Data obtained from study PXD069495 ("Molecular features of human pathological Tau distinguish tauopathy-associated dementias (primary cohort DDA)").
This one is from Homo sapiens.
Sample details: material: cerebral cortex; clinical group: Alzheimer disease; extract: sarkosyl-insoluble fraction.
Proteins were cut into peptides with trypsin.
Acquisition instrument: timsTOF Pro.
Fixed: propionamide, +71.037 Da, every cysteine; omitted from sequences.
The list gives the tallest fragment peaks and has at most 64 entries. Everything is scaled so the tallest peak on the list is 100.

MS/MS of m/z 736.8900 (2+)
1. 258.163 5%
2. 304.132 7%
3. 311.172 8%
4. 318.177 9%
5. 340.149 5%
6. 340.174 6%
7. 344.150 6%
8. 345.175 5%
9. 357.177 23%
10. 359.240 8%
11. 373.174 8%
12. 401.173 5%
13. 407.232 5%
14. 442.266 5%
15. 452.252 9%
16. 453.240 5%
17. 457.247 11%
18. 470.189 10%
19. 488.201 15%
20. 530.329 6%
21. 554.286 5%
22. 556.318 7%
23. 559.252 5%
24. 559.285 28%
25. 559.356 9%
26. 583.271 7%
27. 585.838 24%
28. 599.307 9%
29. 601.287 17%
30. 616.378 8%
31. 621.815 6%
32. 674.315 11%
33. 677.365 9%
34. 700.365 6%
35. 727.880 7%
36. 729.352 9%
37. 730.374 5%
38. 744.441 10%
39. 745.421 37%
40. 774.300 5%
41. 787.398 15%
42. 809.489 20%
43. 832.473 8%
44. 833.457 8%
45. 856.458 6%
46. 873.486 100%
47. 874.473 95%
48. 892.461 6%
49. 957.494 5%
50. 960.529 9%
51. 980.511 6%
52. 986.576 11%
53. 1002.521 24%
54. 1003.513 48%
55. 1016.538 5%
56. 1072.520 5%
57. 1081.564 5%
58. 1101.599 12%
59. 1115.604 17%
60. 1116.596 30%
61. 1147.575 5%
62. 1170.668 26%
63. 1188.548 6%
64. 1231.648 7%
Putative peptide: ENLLEEQ(+0.98)GSIALR (90%); else ENLLEEQGSIALR picked at isotope +1 (10%)
The 1 Da shift has two readings: isotope or deamidation.
Mods: deamidation on Q7; Elemental formula: C62H105N17O24; Calculated mass: 1471.7518 Da; Precursor error: +9.2 ppm; Intensity explained: 34%; Bond coverage: 7 of 12; Protein match: Spectrin alpha chain, non-erythrocytic 1 (SPTAN1, Q13813); Taxon: Homo sapiens
Peak annotations, taking the likeliest candidate: 359.24 y(3)+, 559.36 y(5)+, 616.38 y(6)+, 745.42 y(7)+, 874.47 y(8)+, 1003.51 y(9)+, 1116.60 y(10)+, 357.18 b(3)+, 599.31 b(5)+, 856.46 y(8)-H2O+, 340.15 b(3)-NH3+, 452.25 b(4)-H2O+, 453.24 b(4)-NH3+, 727.88 parent-H2O++